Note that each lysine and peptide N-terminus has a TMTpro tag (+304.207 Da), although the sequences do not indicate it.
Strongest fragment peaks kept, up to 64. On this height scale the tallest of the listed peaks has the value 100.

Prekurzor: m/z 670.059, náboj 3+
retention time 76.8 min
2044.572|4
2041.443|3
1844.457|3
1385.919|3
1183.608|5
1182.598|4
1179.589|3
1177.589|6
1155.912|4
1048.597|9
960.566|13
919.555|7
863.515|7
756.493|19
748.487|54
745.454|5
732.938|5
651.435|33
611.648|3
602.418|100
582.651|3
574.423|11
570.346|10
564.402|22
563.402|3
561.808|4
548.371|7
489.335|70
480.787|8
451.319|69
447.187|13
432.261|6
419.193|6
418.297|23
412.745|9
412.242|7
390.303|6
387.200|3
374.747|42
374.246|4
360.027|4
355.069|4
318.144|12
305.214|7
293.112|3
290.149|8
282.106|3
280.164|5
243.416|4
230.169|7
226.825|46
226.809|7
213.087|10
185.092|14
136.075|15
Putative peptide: IAIPGYEPDPSIK
ID confidence: near certain
Mods: only the fixed ones
Formula: C81[13C]14H152N16[15N]4O26
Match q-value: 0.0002
Measured neutral mass: 2007.155 Da
Order taken from the database: P4-G5
What each peak is: 136.08: Imm-Y | 185.09: internal PS | 213.09: internal PD | 293.11: internal YE | 305.21: intact tag | 318.14: internal PGY | 374.75: y4^2 | 390.30: a1 | 418.30: b1 | 432.26: y5^2 | 447.19: internal PGYE | 451.32: y1 | 480.79: y6^2 | 489.34: b2 | 564.40: y2 | 574.42: a3 | 602.42: b3 | 651.44: y3 | 748.49: y4 | 756.49: b5 | 863.52: y5 | 919.56: b6 | 960.57: y6 | 1048.60: b7

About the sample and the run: Enzyme: trypsin. Analysis was carried out on Orbitrap Fusion Lumos.